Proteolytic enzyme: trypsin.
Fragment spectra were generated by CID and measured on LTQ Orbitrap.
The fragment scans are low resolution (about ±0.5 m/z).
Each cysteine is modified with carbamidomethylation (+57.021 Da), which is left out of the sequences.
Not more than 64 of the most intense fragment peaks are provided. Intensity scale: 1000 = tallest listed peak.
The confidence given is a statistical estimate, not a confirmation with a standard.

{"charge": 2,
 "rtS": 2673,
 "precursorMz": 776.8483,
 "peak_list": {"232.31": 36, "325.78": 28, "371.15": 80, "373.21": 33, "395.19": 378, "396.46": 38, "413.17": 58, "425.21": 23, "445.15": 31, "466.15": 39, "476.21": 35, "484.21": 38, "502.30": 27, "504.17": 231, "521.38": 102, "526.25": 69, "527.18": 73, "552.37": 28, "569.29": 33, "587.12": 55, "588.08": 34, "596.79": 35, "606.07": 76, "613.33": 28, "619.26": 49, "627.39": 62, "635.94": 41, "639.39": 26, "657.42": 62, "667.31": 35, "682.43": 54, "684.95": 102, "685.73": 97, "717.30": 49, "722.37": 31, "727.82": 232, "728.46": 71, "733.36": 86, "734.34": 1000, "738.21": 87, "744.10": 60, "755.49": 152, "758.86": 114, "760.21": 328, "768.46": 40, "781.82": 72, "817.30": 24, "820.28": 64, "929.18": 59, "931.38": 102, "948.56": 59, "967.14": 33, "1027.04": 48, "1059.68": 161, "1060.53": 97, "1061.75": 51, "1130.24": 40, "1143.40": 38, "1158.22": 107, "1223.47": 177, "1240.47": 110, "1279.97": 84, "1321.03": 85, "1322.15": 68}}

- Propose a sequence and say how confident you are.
  ALQYEQT(ph)LMYGR
Estimated confidence: very high

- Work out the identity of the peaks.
  232.31 [y2], 395.19 [y3], 476.21 [b4], 526.25 [y4], 587.12 [b5-H2O], 635.94 [y10-H3PO4^2+], 639.39 [y5], 684.95 [y10^2+], 722.37 [y6-H3PO4], 727.82 [precursor-H3PO4^2+], 733.36 [b6], 820.28 [y6], 931.38 [y7-NH3], 948.56 [y7], 1223.47 [b10-H3PO4 or y9-NH3], 1240.47 [y9]

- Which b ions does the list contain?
  b4 and b6.

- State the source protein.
  Chloride channel protein 2 (Clcn2, Q9R0A1), residues 22 to 33.

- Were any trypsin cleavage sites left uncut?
  None.

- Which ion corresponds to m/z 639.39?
  That's y5 at m/z 639.39, in other words the last 5 residues (LMYGR), charge 1+.